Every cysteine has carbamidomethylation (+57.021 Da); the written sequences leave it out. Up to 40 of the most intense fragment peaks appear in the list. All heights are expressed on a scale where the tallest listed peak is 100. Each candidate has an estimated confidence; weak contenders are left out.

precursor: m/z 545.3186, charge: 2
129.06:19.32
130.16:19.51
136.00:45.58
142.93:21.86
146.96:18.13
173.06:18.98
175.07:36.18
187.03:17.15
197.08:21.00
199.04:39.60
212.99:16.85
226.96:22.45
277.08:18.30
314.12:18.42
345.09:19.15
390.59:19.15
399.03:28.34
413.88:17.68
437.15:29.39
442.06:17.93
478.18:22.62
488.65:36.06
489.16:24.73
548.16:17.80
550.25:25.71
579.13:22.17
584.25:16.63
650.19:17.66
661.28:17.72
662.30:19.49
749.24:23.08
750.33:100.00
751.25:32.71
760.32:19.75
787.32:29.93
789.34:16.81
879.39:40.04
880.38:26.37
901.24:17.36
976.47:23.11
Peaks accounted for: 175.07 (y1), 437.15 (y3), 550.25 (y4), 750.33 (y6), 879.39 (y7), 976.47 (y8), 488.65 (y8²⁺), 136.00 (Y immonium), 751.25 (y6 iso1), 880.38 (y7 iso1)
Rank 1: IPESLLVYR, 99%
Modified residues: none | Elemental formula: C51H84N12O14 | Share of listed intensity explained: 39% | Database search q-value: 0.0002 | Taxon: Trichodesmium erythraeum | Neutral mass: 1088.623 Da | Order not fixed by the main ion series: S4-L5, V7-Y8

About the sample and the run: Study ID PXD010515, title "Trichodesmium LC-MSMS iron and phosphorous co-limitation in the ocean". Organism(s): Trichodesmium erythraeum IMS101. Proteins extracted, embedded in polyacrylamide tube gel, reduced, alkylated, trypsin digested, peptides extracted; label-free LC-MS/MS on Orbitrap Fusion. Recorded for this sample: strain: IMS101. Protein cleavage by trypsin. Acquired on Orbitrap Fusion. Fragment masses are of low resolution, good to about 0.5 m/z.